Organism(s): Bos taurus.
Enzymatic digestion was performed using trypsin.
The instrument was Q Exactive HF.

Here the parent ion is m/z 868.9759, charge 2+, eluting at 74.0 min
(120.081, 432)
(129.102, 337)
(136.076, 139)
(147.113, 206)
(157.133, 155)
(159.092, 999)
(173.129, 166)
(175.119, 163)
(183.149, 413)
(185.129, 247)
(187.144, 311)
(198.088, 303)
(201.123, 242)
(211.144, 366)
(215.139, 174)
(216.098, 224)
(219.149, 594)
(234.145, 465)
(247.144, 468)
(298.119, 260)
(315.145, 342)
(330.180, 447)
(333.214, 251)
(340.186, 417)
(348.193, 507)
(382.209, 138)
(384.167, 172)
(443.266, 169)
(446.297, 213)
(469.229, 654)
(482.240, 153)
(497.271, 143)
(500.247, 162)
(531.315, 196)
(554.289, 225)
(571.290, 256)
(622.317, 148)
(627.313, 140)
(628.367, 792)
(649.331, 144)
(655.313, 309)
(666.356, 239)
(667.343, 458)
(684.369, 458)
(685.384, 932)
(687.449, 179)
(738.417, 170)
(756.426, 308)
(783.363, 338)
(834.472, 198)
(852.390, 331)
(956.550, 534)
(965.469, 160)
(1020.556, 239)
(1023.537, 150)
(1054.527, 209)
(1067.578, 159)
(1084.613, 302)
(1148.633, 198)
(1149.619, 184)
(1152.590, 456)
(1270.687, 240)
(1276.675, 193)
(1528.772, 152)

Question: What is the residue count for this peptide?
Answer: It contains 14 residues.

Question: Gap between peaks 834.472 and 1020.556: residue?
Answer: The interval measures 186.084 and matches tryptophan (W), residue mass 186.079.

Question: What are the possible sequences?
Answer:
- FVTLQQWM[Oxidation]LQLVSK, 99%

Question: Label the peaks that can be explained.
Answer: 147.11 is y1, 234.15 is y2, 333.21 is y3, 446.30 is y4, 834.47 is y7, 1020.56 is y8, 1276.68 is y10, 247.14 is b2, 348.19 is b3, 129.10 is y1-H2O, 1084.61 is y9-CH4SO, 330.18 is b3-H2O, 443.27 is b4-H2O, 219.15 is a2, 120.08 is imm F, 159.09 is imm W

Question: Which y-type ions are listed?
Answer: y1, y2, y3, y4, y7, y8 and y10.

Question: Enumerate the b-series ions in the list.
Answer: b2 and b3.